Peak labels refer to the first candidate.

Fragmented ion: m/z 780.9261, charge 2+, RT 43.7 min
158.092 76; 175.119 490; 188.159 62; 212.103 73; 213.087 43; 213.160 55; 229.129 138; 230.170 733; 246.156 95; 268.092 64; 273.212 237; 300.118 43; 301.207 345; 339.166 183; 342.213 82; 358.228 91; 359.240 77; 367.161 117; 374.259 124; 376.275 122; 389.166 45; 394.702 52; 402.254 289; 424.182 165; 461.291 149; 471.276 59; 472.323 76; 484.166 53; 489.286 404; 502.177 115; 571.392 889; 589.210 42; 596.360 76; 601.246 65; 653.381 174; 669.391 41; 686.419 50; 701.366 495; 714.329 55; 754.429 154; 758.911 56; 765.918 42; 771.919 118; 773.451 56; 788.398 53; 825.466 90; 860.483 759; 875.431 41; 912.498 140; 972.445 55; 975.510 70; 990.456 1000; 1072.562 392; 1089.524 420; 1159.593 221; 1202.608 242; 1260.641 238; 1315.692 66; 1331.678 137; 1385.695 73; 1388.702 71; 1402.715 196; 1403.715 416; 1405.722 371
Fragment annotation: 175.119 -> y1; 246.156 -> y2; 359.240 -> y3; 472.323 -> y4; 571.392 -> y5; 686.419 -> y6; 773.451 -> y7; 860.483 -> y8; 975.510 -> y9; 1072.562 -> y10; 1159.593 -> y11; 1260.641 -> y12; 301.207 -> b1; 402.254 -> b2; 489.286 -> b3; 701.366 -> b5; 788.398 -> b6; 875.431 -> b7; 990.456 -> b8; 1089.524 -> b9; 1202.608 -> b10; 1315.692 -> b11; 158.092 -> y1-NH3; 229.129 -> y2-NH3; 342.213 -> y3-NH3; 669.391 -> y6-NH3; 471.276 -> b3-H2O; 972.445 -> b8-H2O; 273.212 -> a1; 374.259 -> a2; 461.291 -> a3; 771.919 -> prec-H2O 2+; 213.087 -> PD internal; 213.160 -> VI internal; 300.118 -> SPD internal; 389.166 -> SSDV internal; 502.177 -> PDSSD internal; 601.246 -> PDSSDV internal; 230.170 -> cleaved tag
Best hit: [+229.1629]-ATSPDSSDVIIAR (firm, 99%)
PTMs: a TMT 6/10/11-plex tag on the N-terminus
Error: +1.2 ppm
Matched intensity: 74%
Bonds covered: 12 of 12
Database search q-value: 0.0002
Organism: Drosophila melanogaster
Residues the ladder does not order: none

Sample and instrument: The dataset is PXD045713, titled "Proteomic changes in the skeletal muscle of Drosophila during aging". Sample species: Drosophila melanogaster. Recorded for this sample: run type: fraction series; strain: w1118; material: thorax (skeletal muscle), male; mixed conditions: age 1 week and 8 weeks; fraction: 10. Protein cleavage by trypsin. Instrument and fragmentation method: Orbitrap Fusion, HCD.